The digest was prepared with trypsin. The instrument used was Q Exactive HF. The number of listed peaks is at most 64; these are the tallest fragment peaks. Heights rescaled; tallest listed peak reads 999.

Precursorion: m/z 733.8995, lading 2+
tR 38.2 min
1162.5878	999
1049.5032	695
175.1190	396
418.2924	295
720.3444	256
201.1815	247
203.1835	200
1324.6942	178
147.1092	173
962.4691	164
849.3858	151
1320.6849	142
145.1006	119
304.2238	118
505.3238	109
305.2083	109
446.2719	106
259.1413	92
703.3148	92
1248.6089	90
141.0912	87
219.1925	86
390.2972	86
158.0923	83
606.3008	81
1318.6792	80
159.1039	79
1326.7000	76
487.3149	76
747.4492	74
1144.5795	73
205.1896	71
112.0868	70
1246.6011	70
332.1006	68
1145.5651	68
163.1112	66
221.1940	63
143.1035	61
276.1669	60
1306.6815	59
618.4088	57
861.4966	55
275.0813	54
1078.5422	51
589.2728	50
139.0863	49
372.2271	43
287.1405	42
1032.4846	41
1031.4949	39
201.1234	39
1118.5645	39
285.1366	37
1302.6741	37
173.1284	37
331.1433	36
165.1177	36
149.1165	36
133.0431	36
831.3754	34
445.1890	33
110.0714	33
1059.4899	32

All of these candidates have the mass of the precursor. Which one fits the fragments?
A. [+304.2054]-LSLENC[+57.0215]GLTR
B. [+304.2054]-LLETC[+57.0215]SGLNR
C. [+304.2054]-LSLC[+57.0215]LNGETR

A, peptide [+304.2054]-LSLENC[+57.0215]GLTR.

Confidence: secure
Assignments:
ion	m/z
y9	1049.50
y1	175.12
b1	418.29
y6	720.34
y8	962.47
y7	849.39
b2	505.32
y4	446.27
y2-17	259.14
y6-17	703.31
a1	390.30
y1-17	158.09
y5	606.30
b2-18	487.31
b4	747.45
R-17 immonium	112.09
internal NC[+57.0215]G	332.10
y2	276.17
b3	618.41
b5	861.50
internal NC[+57.0215]	275.08
b7	1078.54
y5-17	589.27
y3-17	372.23
y9-17	1032.48
y9-18	1031.49
internal SL	201.12
internal SL-28	173.13
internal C[+57.0215]GL	331.14
C(cam) immonium	133.04
y7-18	831.38